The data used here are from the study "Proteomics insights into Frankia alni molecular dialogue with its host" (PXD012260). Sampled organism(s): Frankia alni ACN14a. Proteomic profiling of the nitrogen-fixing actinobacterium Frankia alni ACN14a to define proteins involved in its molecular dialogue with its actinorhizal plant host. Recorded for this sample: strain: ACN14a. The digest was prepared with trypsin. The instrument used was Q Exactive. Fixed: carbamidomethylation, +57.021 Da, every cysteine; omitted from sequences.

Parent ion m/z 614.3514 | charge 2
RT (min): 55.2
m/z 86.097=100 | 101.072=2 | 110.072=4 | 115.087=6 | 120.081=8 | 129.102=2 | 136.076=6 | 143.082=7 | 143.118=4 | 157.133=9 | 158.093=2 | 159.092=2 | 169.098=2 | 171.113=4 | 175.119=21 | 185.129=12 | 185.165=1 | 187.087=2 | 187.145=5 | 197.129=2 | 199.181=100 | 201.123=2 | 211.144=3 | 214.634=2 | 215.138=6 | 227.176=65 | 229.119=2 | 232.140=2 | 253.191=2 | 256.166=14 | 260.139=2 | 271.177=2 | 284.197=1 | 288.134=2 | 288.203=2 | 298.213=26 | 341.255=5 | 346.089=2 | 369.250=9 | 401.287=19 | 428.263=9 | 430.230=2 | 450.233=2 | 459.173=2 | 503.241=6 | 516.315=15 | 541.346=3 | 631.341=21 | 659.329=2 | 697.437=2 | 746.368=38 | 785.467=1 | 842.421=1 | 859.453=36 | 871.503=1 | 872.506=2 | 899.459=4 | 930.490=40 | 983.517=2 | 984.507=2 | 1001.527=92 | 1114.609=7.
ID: LLAALDDDLLR
Match probability: 99%
Calculated mass: 1226.6871 Da | Precursor error: +1.0 ppm | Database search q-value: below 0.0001 | Source protein: Methyltransferase type 11 domain-containing protein (FRAAL5546, Q0RED1) | Position in protein: 213-223 | Taxon: Frankia alni | Neutral mass: 1226.688 Da | Order not shown by the fragments: none
Peaks accounted for: y1+ 175.119, y2+ 288.203, y3+ 401.287, y4+ 516.315, y5+ 631.341, y6+ 746.368, y7+ 859.453, y7++ 430.230, y8+ 930.490, y9+ 1001.527, y10+ 1114.609, b2+ 227.176, b3+ 298.213, b4+ 369.250, y1-NH3+ 158.093, y2-NH3+ 271.177, y7-NH3+ 842.421, y9-H2O+ 983.517, y9-NH3+ 984.507, a2+ 199.181, a4+ 341.255, internal-AA-CO 115.087, internal-AA 143.082, internal-LA-CO 157.133, internal-LA 185.129, internal-LD-CO 201.123, internal-LD 229.119, internal-LAA 256.166, internal-DDD 346.089, internal-LDDD 459.173, immonium L/I 86.097